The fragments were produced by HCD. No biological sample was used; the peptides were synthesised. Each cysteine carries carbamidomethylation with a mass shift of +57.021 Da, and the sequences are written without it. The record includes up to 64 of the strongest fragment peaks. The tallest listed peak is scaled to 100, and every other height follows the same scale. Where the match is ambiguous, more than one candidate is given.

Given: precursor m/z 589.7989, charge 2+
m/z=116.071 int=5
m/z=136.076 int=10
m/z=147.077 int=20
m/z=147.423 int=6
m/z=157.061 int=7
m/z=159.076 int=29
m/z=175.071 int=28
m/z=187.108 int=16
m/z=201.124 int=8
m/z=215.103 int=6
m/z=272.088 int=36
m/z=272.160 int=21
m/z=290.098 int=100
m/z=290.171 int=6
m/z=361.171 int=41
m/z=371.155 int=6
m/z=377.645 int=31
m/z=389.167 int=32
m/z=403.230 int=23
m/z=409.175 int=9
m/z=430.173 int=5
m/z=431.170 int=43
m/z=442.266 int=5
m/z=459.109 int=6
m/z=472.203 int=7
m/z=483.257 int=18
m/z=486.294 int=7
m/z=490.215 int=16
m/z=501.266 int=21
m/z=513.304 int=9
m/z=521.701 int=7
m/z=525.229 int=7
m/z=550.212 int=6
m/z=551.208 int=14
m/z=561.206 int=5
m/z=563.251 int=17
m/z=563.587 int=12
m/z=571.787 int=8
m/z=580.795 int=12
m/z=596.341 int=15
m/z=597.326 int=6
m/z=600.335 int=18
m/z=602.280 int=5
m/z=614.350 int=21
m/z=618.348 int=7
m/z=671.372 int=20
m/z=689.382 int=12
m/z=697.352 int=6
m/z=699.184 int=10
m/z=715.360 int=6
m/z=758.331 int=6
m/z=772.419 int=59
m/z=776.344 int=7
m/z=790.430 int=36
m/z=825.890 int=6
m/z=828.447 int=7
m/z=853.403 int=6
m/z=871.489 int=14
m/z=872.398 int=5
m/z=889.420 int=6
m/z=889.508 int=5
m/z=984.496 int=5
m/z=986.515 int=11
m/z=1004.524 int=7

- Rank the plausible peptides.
  SSDVTANTLLAS
Estimated probability: 0.99

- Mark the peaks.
  y3 +LAS 290.171
y6 +NTL 618.348
y7 +A 689.382
y8 +T 790.430
y10 +DV 1004.524
b2 +SS 175.071
b3 +D 290.098
b4 +V 389.167
b5 +T 490.215
b8 +ANT 776.344
b9 +L 889.420
y2-H2O 159.076
y3-H2O 272.160
y5-H2O 486.294
y6-H2O 600.335
y7-H2O 671.372
y8-H2O 772.419
y9-H2O 871.489
y10-H2O 986.515
b2-H2O 157.061
b3-H2O 272.088
b4-H2O 371.155
b5-H2O 472.203
b8-H2O 758.331
b9-NH3 872.398
b10-H2O 984.496
a2 147.077
a4 361.171
parent-H2O++ 580.795
internal-DV-CO 187.108
internal-VT 201.124
internal-DV 215.103
internal-NTLL 442.266

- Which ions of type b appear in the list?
  b2, b3, b4, b5, b8 and b9.

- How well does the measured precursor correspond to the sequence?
  m/z (calc) = 589.7986; error = +0.5 ppm.